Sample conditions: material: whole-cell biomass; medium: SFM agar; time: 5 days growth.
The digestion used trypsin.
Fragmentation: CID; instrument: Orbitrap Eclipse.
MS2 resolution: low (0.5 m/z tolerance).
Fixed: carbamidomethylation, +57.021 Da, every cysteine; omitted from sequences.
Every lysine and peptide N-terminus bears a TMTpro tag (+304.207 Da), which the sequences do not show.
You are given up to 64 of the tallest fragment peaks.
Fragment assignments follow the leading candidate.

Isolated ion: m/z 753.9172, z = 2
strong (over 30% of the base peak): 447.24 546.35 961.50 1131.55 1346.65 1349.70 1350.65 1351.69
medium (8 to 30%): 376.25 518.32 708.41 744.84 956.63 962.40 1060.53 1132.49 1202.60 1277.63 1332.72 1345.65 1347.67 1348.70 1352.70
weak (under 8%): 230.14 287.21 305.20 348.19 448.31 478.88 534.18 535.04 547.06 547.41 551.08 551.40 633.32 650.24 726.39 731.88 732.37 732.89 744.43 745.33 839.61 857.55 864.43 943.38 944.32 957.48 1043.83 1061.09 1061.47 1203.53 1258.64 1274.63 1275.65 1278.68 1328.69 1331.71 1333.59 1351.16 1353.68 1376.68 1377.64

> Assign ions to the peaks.
* 551.40 = y4
* 650.24 = y5 +V
* 864.43 = y7 +TL
* 961.50 = y8 +P
* 1060.53 = y9 +V
* 1131.55 = y10 +A
* 376.25 = b1 +A
* 447.24 = b2 +A
* 546.35 = b3 +V
* 744.43 = b5 +PT
* 857.55 = b6 +L
* 956.63 = b7 +V
* 1332.72 = b10 +SCE
* 534.18 = y4-NH3
* 745.33 = y6-H2O
* 943.38 = y8-H2O
* 726.39 = b5-H2O
* 348.19 = a1
* 518.32 = a3
* 744.84 = precursor-H2O^2
* 448.31 = b2 13C
* 535.04 = y4-NH3 13C
* 957.48 = b7 13C
* 962.40 = y8 13C
* 1132.49 = y10 13C
* 1333.59 = b10 13C

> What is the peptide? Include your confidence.
AAVPTLVSCER, probability 0.99

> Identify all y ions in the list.
y4, y5, y7, y8, y9 and y10.

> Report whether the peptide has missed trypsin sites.
No missed cleavages.

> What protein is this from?
50S ribosomal protein L32 (rpmF, A0ABY3WIK4), residues 22 to 32.

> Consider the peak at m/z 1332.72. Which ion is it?
For m/z 1332.72, the assignment is b10: the first 10 residues (AAVPTLVSCE), charge 1+.